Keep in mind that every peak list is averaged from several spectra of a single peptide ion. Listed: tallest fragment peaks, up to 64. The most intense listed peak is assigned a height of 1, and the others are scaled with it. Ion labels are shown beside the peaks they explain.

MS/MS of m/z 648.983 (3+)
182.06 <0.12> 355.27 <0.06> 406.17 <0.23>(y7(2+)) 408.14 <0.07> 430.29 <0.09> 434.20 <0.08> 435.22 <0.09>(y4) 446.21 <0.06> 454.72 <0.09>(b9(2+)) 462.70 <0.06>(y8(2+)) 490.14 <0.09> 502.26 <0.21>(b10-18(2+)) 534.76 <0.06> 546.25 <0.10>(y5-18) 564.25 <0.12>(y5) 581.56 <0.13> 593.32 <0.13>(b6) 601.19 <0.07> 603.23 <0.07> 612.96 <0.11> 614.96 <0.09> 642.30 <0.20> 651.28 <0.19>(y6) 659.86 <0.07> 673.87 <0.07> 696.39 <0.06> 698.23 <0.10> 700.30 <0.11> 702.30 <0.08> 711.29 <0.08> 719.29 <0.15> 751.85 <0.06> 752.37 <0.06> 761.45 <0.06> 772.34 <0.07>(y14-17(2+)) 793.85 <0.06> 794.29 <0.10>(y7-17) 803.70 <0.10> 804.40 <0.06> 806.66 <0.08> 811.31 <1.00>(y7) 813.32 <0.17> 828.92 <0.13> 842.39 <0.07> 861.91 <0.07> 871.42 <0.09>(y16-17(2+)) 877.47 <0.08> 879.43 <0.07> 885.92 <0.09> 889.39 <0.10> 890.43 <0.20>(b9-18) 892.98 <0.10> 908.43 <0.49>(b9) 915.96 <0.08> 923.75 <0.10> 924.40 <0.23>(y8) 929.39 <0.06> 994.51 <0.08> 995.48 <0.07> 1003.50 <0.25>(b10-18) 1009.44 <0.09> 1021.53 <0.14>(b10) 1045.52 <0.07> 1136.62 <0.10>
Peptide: EGVVHAVESLIC(cam)SESSNK
How sure: high, 90%
Order not fixed by the main ion series: E1-A6, V7-S9, S15-K18

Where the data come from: The sample material stems from Zea mays. Fragmentation mode: CID.